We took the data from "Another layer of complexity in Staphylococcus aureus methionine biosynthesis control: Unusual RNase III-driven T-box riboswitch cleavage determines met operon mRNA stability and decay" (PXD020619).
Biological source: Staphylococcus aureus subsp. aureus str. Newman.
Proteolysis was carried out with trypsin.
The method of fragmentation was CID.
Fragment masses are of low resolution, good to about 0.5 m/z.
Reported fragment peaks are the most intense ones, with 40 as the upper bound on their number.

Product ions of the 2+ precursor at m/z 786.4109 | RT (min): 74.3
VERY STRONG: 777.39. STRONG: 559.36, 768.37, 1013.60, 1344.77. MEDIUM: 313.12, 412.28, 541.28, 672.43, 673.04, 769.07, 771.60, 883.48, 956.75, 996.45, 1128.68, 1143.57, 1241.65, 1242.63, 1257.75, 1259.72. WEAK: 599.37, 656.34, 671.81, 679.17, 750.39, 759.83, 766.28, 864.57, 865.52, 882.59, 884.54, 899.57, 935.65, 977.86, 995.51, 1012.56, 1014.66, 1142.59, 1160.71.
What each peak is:
| m/z | ion |
|---|---|
| 313.12 | y3 |
| 412.28 | y4 |
| 541.28 | b5-H2O |
| 559.36 | y5 or b5 |
| 599.37 | b6-NH3 |
| 656.34 | b7-NH3 |
| 672.43 | y6 |
| 673.04 | y13++ |
| 771.60 | y7 |
| 777.39 | parent-H2O++ |
| 883.48 | b9-NH3 |
| 884.54 | b9-NH3 M+1 |
| 899.57 | y8 |
| 956.75 | y9 |
| 995.51 | b10-H2O |
| 996.45 | b10-NH3 |
| 1013.60 | y10 |
| 1014.66 | y10 M+1 |
| 1128.68 | y11 |
| 1142.59 | b11-H2O |
| 1143.57 | b11-NH3 |
| 1160.71 | b11 |
| 1241.65 | b12-H2O |
| 1242.63 | b12-NH3 |
| 1257.75 | y12 |
| 1259.72 | b12 |
| 1344.77 | y13 |
Candidates:
#1 QVSEDGGQVLFVGTK[Label:13C(6)15N(2)] [99%]
Chemical formula: C62[13C]6H110N16[15N]2O24 | Monoisotopic mass: 1570.8082 Da | Mass error: -0.6 ppm | Backbone bonds with an ion: 10 of 14 | Protein match: Small ribosomal subunit protein uS2 (rpsB, A6QGF6) | Position in protein: 59-73 | Species: Staphylococcus aureus